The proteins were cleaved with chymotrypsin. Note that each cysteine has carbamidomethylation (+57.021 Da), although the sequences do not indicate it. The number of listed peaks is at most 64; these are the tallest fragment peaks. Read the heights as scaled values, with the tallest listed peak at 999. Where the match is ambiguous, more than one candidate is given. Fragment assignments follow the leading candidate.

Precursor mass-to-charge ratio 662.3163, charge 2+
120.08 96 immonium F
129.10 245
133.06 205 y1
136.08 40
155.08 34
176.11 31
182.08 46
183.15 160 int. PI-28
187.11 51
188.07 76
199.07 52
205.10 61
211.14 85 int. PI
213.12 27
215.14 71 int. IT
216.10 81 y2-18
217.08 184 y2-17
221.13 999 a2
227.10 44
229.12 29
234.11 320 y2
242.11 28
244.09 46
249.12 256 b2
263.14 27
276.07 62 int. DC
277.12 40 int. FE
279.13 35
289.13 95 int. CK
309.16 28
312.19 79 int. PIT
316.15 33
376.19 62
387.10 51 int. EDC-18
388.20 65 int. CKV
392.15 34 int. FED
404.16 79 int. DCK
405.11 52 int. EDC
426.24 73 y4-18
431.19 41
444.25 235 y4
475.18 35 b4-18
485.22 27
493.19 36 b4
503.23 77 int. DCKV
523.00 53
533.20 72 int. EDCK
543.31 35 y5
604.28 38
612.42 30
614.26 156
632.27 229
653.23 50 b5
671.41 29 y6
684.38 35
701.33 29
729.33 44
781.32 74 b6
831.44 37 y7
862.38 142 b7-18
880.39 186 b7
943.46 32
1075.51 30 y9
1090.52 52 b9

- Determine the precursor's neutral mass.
  1322.618 Da, found by subtracting 1.00728 from the m/z and multiplying the difference by 2.

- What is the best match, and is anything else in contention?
  TFEDCKVPITN
Est. probability: 0.99

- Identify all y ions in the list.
  y1, y2, y4, y5, y6, y7 and y9.

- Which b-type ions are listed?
  b2, b4, b5, b6, b7 and b9.